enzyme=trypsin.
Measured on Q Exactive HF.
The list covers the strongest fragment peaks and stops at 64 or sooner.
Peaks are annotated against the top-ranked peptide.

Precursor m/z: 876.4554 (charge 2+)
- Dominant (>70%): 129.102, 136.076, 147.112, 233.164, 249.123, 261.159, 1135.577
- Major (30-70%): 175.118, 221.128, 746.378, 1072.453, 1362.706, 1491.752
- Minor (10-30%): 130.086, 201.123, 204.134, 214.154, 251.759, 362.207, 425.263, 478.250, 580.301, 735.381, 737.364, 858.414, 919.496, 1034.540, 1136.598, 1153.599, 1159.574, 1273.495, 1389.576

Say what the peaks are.
147.112: y1 +K | 478.250: y4 +TTE | 735.381: y6 +KE | 919.496: y8 +AI | 1034.540: y9 +D | 1135.577: y10 +T | 1362.706: y13 +GGL | 1491.752: y14 +E | 746.378: y14++ | 261.159: b2 +LF | 129.102: y1-H2O | 130.086: y1-NH3 | 737.364: y14-H2O++ | 233.164: a2 | 362.207: a3

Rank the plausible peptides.
LFEGGLTDAIKETTEK
Probability correct: 0.99

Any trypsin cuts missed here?
The enzyme failed to cut after K11, giving a count of 1.

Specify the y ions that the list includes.
y1, y4, y6, y8, y9, y10, y13 and y14.